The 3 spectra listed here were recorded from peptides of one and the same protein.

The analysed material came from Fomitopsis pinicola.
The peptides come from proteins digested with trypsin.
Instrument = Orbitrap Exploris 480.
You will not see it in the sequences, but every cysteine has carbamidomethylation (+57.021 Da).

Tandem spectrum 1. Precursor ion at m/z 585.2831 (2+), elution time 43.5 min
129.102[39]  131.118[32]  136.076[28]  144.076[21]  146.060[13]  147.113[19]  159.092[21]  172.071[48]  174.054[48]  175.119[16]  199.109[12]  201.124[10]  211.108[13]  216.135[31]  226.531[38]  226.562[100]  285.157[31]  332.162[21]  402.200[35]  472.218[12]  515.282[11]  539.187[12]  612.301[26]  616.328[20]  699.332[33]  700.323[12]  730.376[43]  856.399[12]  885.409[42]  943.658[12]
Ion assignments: 129.102 = y(1)-H2O, 136.076 = immonium Y, 144.076 = a(2), 147.113 = y(1), 159.092 = immonium W, 172.071 = b(2), 216.135 = y(2)-H2O, 285.157 = b(3), 612.301 = y(5), 699.332 = y(6), 885.409 = y(7)
Proposed peptides:
1. NGLWSYNTSK (confidence 99%)

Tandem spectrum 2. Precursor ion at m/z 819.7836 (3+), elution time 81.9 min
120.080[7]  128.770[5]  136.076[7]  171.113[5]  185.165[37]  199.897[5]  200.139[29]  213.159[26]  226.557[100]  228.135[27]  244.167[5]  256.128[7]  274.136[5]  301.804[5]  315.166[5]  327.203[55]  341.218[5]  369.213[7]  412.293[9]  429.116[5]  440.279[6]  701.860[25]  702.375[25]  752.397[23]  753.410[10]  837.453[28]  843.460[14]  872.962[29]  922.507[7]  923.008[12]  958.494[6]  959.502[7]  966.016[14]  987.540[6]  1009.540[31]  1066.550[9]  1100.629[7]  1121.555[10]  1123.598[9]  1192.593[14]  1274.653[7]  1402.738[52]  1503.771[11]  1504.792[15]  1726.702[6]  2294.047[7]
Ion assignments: 136.076 = immonium Y, 171.113 = int(VA), 185.165 = a(2), 200.139 = int(IN-CO), 213.159 = b(2), 228.135 = int(IN), 244.167 = y(2), 315.166 = int(NIS), 327.203 = b(3), 341.218 = int(INI), 369.213 = int(GLTP), 412.293 = a(4), 440.279 = b(4), 701.860 = y(13)²⁺, 752.397 = y(14)²⁺, 837.453 = y(16)²⁺, 843.460 = y(8), 872.962 = y(17)²⁺, 922.507 = y(18)²⁺, 923.008 = y(18)²⁺ isotope, 958.494 = y(9), 966.016 = y(19)²⁺, 1009.540 = y(20)²⁺, 1121.555 = y(10), 1192.593 = y(11), 1402.738 = y(13), 1503.771 = y(14)
Proposed peptides:
1. VINISSVAGLTPIAYDDRLTGGPK (confidence 99%)

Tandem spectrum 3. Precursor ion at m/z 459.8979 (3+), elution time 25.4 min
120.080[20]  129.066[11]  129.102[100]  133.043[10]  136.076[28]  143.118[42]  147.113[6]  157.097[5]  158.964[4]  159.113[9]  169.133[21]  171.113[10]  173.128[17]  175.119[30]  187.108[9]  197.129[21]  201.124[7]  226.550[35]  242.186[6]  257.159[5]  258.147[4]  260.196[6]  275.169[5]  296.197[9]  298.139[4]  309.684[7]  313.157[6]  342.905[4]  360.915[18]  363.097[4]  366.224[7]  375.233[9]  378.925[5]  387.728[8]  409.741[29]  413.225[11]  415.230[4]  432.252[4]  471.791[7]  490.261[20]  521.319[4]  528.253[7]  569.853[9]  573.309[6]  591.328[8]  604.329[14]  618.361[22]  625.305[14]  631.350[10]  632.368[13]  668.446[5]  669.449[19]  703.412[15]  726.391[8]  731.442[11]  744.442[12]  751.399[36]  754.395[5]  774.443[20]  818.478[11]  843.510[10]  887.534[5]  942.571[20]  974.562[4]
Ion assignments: 129.066 = b(2), 133.043 = immonium C(cam), 175.119 = y(1), 387.728 = y(7)²⁺, 415.230 = y(3)-NH3, 432.252 = y(3), 625.305 = y(11)²⁺, 632.368 = y(5), 703.412 = y(6), 774.443 = y(7), 887.534 = y(8), 974.562 = y(9)
Proposed peptides:
1. AGCDSLAASIKER (confidence 99%)

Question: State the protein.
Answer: NAD-binding protein (FOMPIDRAFT_76463, S8FUQ4, Fomitopsis schrenkii).

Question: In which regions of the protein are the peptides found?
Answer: AGCDSLAASIKER (79-91), VINISSVAGLTPIAYDDRLTGGPK (152-175), NGLWSYNTSK (176-185).

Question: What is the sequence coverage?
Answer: 17% coverage, from 47 of 282 residues.